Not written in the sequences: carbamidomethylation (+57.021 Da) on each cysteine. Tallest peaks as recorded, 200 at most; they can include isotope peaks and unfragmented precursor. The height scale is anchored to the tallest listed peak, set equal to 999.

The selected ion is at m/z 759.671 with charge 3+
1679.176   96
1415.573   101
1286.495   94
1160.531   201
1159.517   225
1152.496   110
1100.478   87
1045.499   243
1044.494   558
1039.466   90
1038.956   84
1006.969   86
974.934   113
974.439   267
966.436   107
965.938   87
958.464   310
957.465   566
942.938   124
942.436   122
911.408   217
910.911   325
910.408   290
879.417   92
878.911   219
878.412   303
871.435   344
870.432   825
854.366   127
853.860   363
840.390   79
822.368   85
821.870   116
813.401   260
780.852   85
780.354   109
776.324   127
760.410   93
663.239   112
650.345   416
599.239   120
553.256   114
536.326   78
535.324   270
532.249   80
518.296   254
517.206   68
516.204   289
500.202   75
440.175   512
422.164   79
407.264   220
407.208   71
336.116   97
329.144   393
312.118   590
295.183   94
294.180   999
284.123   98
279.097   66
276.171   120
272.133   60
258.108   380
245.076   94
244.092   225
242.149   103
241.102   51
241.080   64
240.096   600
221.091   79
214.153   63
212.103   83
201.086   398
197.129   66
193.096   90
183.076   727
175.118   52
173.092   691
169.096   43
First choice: EAEQLM[+15.9949]RDEDSSGYDQIFK
Assignment confidence: secure
Explained intensity: 89% | Bond coverage: 14 of 18 | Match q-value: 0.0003 | Order not shown by the fragments: E1-A2, R7-E9, F18-K19
Peak labels:
| m/z | ion |
|---|---|
| 294.180 | y2 |
| 407.264 | y3 |
| 535.324 | y4 |
| 650.345 | y5 |
| 813.401 | y6 |
| 407.208 | y6++ |
| 870.432 | y7 |
| 957.465 | y8 |
| 1044.494 | y9 |
| 1159.517 | y10 |
| 780.354 | y13++ |
| 853.860 | y14++ |
| 910.408 | y15++ |
| 974.439 | y16++ |
| 1038.956 | y17++ |
| 201.086 | b2 |
| 276.171 | y2-H2O |
| 518.296 | y4-NH3 |
| 821.870 | y14-CH4SO++ |
| 878.412 | y15-CH4SO++ |
| 942.436 | y16-CH4SO++ |
| 183.076 | b2-H2O |
| 312.118 | b3-H2O |
| 440.175 | b4-H2O |
| 553.256 | b5-H2O |
| 173.092 | a2 |
| 193.096 | int GY-CO |
| 214.153 | int QL-CO |
| 221.091 | int GY |
| 240.096 | int EQ-H2O |
| 242.149 | int QL |
| 244.092 | int DQ |
| 245.076 | int DE |
| 258.108 | int EQ |
| 272.133 | int RD |
| 279.097 | int YD |
| 329.144 | int AEQ |
| 336.116 | int GYD |
| 516.204 | int RDED |
| 532.249 | int LM[+15.9949]RD |
| 241.102 | int EQ-H2O iso1 |
| 295.183 | y2 iso1 |
| 517.206 | int RDED iso1 |
| 536.326 | y4 iso1 |
| 780.852 | y13++ iso1 |
| 822.368 | y14-CH4SO++ iso1 |
| 854.366 | y14++ iso1 |
| 871.435 | y7 iso1 |
| 878.911 | y15-CH4SO++ iso1 |
| 879.417 | y15-CH4SO++ iso2 |
| 910.911 | y15++ iso1 |
| 911.408 | y15++ iso2 |
| 942.938 | y16-CH4SO++ iso1 |
| 958.464 | y8 iso1 |
| 974.934 | y16++ iso1 |
| 1039.466 | y17++ iso1 |
| 1045.499 | y9 iso1 |
| 1160.531 | y10 iso1 |

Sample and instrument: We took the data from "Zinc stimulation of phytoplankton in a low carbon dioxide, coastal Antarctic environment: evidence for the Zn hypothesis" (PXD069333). Sample details: organism: marine phytoplankton community (marine metagenome); material: seawater particulate biomass on GFF filter; setting: coastal Antarctic surface ocean, shipboard incubation; treatment: iron + zinc. Protease: trypsin. The instrument used was Orbitrap Fusion.